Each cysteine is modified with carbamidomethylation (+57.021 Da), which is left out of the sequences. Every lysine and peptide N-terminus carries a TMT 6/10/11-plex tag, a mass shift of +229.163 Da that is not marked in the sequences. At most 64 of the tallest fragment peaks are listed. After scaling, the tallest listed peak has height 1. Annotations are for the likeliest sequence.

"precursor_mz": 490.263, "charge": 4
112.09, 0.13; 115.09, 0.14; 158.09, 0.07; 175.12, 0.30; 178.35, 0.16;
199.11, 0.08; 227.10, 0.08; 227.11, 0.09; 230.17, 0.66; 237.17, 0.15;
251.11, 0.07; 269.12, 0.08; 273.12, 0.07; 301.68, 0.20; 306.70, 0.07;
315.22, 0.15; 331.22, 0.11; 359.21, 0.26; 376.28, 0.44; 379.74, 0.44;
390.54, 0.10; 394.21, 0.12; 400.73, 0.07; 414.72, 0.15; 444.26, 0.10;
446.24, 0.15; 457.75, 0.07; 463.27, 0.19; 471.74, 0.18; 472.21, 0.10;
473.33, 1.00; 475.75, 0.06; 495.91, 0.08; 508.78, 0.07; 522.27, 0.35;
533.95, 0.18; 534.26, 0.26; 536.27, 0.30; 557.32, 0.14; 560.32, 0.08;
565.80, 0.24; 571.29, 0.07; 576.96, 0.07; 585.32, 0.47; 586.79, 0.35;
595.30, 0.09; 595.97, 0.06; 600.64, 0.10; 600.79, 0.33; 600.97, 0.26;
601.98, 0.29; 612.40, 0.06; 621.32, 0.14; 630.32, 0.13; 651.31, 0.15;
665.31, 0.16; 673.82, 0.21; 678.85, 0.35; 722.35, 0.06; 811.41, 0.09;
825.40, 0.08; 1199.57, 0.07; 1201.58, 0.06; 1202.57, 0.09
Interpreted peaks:
* 112.09 = imm R-NH3
* 199.11 = int PE-CO
* 227.10 = int PE
* 230.17 = intact tag
* 237.17 = y2++
* 301.68 = b3++
* 306.70 = y3-NH3++
* 315.22 = y3++
* 331.22 = a1+
* 359.21 = b1+
* 376.28 = y1+
* 379.74 = y4++
* 414.72 = b5++
* 444.26 = y5++
* 446.24 = b2+
* 471.74 = b6++
* 473.33 = y2+
* 495.91 = b10+++
* 508.78 = y6++
* 533.95 = y11+++
* 536.27 = b7++
* 565.80 = y7++
* 585.32 = b3-NH3+
* 600.79 = b8++
* 612.40 = y3-NH3+
* 621.32 = y8-H2O++
* 630.32 = y8++
* 665.31 = b9++
* 678.85 = y9++
* 811.41 = b5-NH3+
Candidate sequences:
#1 ESRPENEEERPK [very strong, 99%]
Mods: only the fixed ones
Monoisotopic mass: 1957.0271 Da
Intensity explained: 61%

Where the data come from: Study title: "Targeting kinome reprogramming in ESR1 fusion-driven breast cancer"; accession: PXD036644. The study's record names Homo sapiens and Mus musculus. Cryo-pulverized tumors lysed in 8M urea, LysC/trypsin digested, TMT11 labelled, high-pH RP fractionated (96 to 25 fractions); Fe-NTA phosphopeptide enrichment; Easy-nLC 1200 with Orbitrap Fusion Lumos, HCD. Recorded for this sample: material: patient-derived xenograft tumor; clinical group: ER-positive breast cancer; fraction: 05. The proteins underwent trypsin digestion. Fragmentation: HCD.